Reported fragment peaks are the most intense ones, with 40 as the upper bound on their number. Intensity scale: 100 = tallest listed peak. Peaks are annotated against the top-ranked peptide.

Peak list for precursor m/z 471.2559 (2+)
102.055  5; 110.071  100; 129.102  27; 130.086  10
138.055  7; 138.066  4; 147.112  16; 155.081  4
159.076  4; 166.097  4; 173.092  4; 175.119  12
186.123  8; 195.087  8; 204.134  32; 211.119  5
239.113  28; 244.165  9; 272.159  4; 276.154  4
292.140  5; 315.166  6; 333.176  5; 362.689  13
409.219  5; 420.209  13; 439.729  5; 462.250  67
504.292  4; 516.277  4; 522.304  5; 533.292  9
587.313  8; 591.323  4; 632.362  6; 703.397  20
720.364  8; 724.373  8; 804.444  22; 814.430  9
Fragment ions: 110.071 [immonium H] | 462.250 [precursor-H2O++] | 204.134 [y2] | 239.113 [b2] | 129.102 [y1-H2O] | 804.444 [y8] | 703.397 [y7] | 147.112 [y1] | 420.209 [y4] | 130.086 [y1-NH3] | 533.292 [y5] | 186.123 [y2-H2O] | 720.364 [b7-H2O] | 315.166 [y3-H2O] | 632.362 [y6] | 522.304 [b5] | 211.119 [a2] | 409.219 [b4] | 333.176 [y3] | 292.140 [b3-H2O] | 102.055 [immonium E] | 173.092 [internal TA] | 591.323 [b6-H2O] | 504.292 [b5-H2O] | 272.159 [internal TAV] | 155.081 [internal TA-H2O]
Proposed sequence: HTAVLSEGK, probability 0.99
Theoretical neutral mass: 940.4978 Da | Mass error: -0.6 ppm | Cleavages seen: 8 of 8 | Neutral mass: 940.497 Da

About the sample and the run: The sample was obtained from Marchantia polymorpha. The sample: run type: fraction series; material: thallus with rhizoids; pooled conditions: Tak-1, Tak-2, Mpfer-1, Mpmri-1; extract: strong cation exchange fractionation; fraction: SCX fraction 7. The proteins were cleaved with trypsin. The mass spectrometer used was Q Exactive Plus, with HCD as the fragmentation method.